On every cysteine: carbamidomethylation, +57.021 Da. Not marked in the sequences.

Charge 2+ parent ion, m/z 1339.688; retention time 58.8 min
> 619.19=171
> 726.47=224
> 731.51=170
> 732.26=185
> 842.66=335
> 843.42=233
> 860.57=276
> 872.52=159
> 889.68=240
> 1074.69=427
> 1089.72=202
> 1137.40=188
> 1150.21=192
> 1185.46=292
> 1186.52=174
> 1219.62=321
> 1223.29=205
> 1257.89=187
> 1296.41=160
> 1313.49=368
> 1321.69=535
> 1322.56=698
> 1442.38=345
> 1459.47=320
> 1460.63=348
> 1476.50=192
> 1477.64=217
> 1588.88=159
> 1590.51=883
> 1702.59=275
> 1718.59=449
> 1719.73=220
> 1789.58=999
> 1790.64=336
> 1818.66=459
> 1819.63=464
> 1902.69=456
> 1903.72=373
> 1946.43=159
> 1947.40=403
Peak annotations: 619.19 (y5), 732.26 (y6), 1459.47 (y12), 1590.51 (y13), 1718.59 (y14), 1789.58 (y15), 1902.69 (y16), 1219.62 (b11), 1476.50 (b13), 1818.66 (b16), 1223.29 (b21++), 1185.46 (y10-NH3), 1186.52 (y10-NH3 isotope), 1460.63 (y12 isotope), 1477.64 (b13 isotope), 1719.73 (y14 isotope), 1790.64 (y15 isotope), 1819.63 (b16 isotope), 1903.72 (y16 isotope)
Candidates:
1. YAKDALNLAQMQEQTLQLEQQSK [99%]
Modifications: none
Chemical formula: C114H188N32O40S
Matched intensity: 54%
Bonds covered: 10 of 22
Measured neutral mass: 2677.361 Da
Order not shown by the fragments: Y1-N7, Q12-E13, Q14-L16, E19-Q21, S22-K23

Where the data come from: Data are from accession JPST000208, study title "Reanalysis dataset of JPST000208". Taxon: Homo sapiens. Recorded for this sample: material: cultured cells; health: colorectal cancer; mixed cell lines: SW480 (non-metastatic) and SW620 (metastatic). Cleavage enzyme: trypsin. Recorded on LTQ Orbitrap Velos. Fragment m/z values are accurate only to about 0.5.